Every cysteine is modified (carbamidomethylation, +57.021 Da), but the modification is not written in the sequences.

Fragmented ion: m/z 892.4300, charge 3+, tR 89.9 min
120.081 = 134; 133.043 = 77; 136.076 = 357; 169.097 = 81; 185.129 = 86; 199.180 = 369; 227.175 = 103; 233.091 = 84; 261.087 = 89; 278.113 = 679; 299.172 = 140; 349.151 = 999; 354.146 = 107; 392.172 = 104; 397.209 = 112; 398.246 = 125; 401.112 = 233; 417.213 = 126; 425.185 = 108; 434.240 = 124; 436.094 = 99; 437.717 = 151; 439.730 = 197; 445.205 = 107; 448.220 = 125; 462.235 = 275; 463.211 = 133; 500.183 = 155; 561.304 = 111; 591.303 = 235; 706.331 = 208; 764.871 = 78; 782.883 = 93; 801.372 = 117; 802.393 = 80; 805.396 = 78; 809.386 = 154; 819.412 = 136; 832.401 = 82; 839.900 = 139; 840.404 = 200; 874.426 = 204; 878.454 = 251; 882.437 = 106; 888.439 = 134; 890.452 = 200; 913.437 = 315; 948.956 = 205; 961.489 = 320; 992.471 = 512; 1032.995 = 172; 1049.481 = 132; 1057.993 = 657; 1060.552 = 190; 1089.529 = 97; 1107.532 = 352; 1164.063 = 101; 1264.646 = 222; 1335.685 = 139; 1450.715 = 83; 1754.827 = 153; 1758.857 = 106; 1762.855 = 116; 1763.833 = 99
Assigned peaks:
immonium F 120.081
immonium C(cam) 133.043
immonium Y 136.076
int(AL) 185.129
b2-NH3+ 261.087
b2+ 278.113
int(NAL) 299.172
b3+ 349.151
y3+ 392.172
a4+ 434.240
b4-NH3+ 445.205
b4+ 462.235
y4+ 463.211
b5+ 561.304
y5+ 591.303
y6+ 706.331
y15++ 782.883
y7-NH3+ 802.393
y7+ 819.412
b8-H2O+ 832.401
y16++ 839.900
y16++ iso1 840.404
y8+ 890.452
y17++ 913.437
y18++ 948.956
y9+ 961.489
y19++ 992.471
y20-NH3++ 1049.481
y20++ 1057.993
y10+ 1060.552
y21++ 1107.532
y22++ 1164.063
y12+ 1264.646
y13+ 1335.685
y14+ 1450.715
Plausible peptides:
1) YNALVMSAFNNDAGFVAALDKACGR (99%)
Modified residues: only the fixed ones; Protein match: Cullin-1 (CUL1, Q13616); Position in protein: 377-401; Neutral mass: 2674.268 Da; Residues whose order the peaks leave open: Y1-N2, G14-F15, C23-R25

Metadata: Species: Homo sapiens. Experimental condition: extract: whole proteome; method: triplex SILAC (light/medium/heavy), basic reversed-phase fractionation, Q Exactive; silac mix: light DMSO, medium lenalidomide 1 uM, heavy lenalidomide 10 uM; fraction: 04. Protein digestion was performed with trypsin. Fragmentation type: HCD.